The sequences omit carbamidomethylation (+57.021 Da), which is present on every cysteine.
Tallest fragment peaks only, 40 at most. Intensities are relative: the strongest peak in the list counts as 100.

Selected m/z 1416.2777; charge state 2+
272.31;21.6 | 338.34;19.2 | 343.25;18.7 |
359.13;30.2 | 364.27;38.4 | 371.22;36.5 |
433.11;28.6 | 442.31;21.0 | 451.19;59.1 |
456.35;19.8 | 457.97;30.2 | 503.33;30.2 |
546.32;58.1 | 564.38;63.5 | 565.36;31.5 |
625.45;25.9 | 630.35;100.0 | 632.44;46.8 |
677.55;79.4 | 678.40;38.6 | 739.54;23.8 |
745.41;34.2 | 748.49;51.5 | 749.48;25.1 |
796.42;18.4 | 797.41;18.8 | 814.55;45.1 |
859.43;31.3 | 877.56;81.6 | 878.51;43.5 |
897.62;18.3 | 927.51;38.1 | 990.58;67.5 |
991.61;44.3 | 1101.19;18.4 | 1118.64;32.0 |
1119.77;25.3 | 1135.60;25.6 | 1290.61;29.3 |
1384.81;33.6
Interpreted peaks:
* 503.33 = y4
* 632.44 = y5 +E
* 745.41 = y6 +I
* 364.27 = b3 +LLH
* 451.19 = b4 +S
* 564.38 = b5 +L
* 677.55 = b6 +I
* 748.49 = b7 +A
* 877.56 = b8 +E
* 990.58 = b9 +L
* 1118.64 = b10 +K
* 897.62 = y8-18
* 546.32 = b5-18
* 859.43 = b8-18
* 565.36 = b5 isotope
* 678.40 = b6 isotope
* 749.48 = b7 isotope
* 878.51 = b8 isotope
* 991.61 = b9 isotope
* 1119.77 = b10 isotope
Sequence: LLHSLIAELKPEM[Oxidation]SGPALAVIENLEK
Confidence: 0.90
Modifications: oxidation on M13
Molecular formula: C127H215N31O39S
Calculated mass: 2830.5514 Da
Bonds covered: 11 of 25
Observed mass: 2830.541 Da
Order taken from the database: L1-H3, P11-V20, N23-K26

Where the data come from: Experimental condition: organism: Salmonella enterica serovar Typhimurium; material: cells; medium: M9CA medium with glucose. Proteins were proteolysed with trypsin. Data were collected on Orbitrap Fusion Lumos. Fragment tolerance: 0.5 m/z.